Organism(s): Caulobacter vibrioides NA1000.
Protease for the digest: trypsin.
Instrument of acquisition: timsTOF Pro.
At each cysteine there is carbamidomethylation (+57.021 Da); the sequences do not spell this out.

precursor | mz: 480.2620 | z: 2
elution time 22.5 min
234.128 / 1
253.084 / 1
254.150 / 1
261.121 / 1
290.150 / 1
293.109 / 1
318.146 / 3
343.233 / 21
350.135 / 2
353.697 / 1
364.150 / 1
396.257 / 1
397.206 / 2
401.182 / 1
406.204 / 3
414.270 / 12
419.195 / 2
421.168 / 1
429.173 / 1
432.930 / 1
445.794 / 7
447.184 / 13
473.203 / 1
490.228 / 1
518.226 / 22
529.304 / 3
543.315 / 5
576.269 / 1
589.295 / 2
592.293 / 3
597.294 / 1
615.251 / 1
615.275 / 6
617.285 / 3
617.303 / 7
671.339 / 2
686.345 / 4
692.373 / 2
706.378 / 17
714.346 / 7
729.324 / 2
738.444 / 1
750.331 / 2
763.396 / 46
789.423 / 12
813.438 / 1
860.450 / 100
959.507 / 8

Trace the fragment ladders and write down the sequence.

The precursor is at m/z 480.2620, its charge is 2+, and its neutral mass is 958.509 Da.

We read the y series from the C-terminus, starting from water plus a proton (19.018):
y? 343.233: +324.215 = a gap, left open
y? 414.270: +71.037 = A
y? 543.315: +129.045 = E
y? 706.378: +163.063 = Y
y? 763.396: +57.018 = G
y? 860.450: +97.054 = P
From the final y ion to the full peptide (MH+): 99.07 = V

b series, N-terminal residue first, counted from a proton (1.007):
b? 254.150: +253.143 = perhaps P + R (order unknown)
b? 617.285: +363.135 = a gap, left open
b? 714.346: +97.061 = P
From the final b ion to the whole peptide (MH+ minus water): 227.16 = perhaps K + V (order unknown)

Combined: VPGYEAP[227.16]. These steps give only the mass of each gap.

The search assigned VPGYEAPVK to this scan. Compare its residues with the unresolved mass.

The gap of 227.16 is VK, calculated 227.163.
Calculated mass 958.512 Da; observed 958.509 Da.

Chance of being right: 0.99
Fragment matches:
y8: 860.450
y7: 763.396
int(PGYEA): 518.226
y3: 343.233
y6: 706.378
int(PGYE): 447.184
y4: 414.270
b7: 714.346
int(PGYEAP): 615.275
y5: 543.315
b6: 617.285
int(PGY): 318.146
a6: 589.295
int(GYE): 350.135
int(EAPV): 397.206
int(YEA): 364.150
b3: 254.150
int(GYEA): 421.168
y6(2+): 353.697